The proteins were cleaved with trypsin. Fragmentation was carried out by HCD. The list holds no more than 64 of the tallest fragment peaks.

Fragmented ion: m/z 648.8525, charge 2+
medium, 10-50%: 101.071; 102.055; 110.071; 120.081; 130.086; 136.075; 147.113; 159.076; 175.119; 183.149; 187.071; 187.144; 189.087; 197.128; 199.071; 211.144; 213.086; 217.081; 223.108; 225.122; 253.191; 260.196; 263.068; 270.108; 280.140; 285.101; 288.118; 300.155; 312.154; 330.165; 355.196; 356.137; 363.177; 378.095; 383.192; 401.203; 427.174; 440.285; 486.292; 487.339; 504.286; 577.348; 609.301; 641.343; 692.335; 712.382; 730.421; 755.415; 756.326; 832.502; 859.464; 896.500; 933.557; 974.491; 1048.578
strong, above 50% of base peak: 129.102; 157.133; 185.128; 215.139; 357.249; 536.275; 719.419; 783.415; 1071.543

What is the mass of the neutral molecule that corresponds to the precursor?
The neutral mass is 1295.690 Da, from (m/z − 1.00728) × 2.

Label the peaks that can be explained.
147.11 is y1 | 260.20 is y2 | 357.25 is y3 | 504.29 is y4 | 641.34 is y5 | 712.38 is y6 | 783.42 is y7 | 896.50 is y8 | 185.13 is b2 | 300.16 is b3 | 401.20 is b4 | 129.10 is y1-18 | 130.09 is y1-17 | 440.29 is y4-64 | 577.35 is y5-64 | 719.42 is y7-64 | 832.50 is y8-64 | 1048.58 is y10-64 | 383.19 is b4-18 | 157.13 is a2 | 270.11 is internal-ADT-18 | 280.14 is internal-AAH | 288.12 is internal-ADT | 312.15 is internal-DTI-18 | 330.17 is internal-DTI | 356.14 is internal-AHM(+15.99) | 427.17 is internal-AAHM(+15.99) | 110.07 is imm(H)

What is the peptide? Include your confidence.
LADTIAAHM(+15.99)PLK, probability 99%

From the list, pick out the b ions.
b2, b3 and b4.

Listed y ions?
y1, y2, y3, y4, y5, y6, y7 and y8.

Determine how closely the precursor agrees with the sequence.
Referenced to the computed m/z of 648.8527, the error is -0.2 ppm.